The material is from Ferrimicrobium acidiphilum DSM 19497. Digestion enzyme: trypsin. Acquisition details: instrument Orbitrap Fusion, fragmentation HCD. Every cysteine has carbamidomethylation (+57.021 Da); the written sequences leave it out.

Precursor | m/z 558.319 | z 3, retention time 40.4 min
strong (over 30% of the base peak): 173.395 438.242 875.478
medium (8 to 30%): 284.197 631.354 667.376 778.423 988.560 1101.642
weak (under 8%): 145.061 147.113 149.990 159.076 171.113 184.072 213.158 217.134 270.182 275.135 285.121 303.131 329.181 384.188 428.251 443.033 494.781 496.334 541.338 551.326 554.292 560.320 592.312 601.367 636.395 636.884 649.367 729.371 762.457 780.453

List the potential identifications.
GSGTVAVLLPFAYLHK
P(correct): 99%

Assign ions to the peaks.
b2 = 145.061 | y1 = 147.113 | internal GT = 159.076 | internal VA = 171.113 | b3-18 = 184.072 | internal VL = 213.158 | internal VAV = 270.182 | a4 = 275.135 | internal AVL = 284.197 | b4-18 = 285.121 | b4 = 303.131 | internal GTVA = 329.181 | b5-18 = 384.188 | y7^2 = 438.242 | y8^2 = 494.781 | y9^2 = 551.326 | b7-18 = 554.292 | y4 = 560.320 | internal PFAYL = 592.312 | y5 = 631.354 | b8-18 = 667.376 | internal PFAYLH = 729.371 | y6 = 778.423 | b9-18 = 780.453 | y7 = 875.478 | y8 = 988.560 | y9 = 1101.642

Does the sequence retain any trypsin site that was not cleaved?
None.

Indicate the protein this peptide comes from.
Imidazolonepropionase (hutI, A0A0D8FUI9), residues 276 to 291.

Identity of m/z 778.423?
The m/z 778.423 peak is y6, meaning the last 6 residues (FAYLHK), charge 1+.

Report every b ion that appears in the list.
b2 and b4.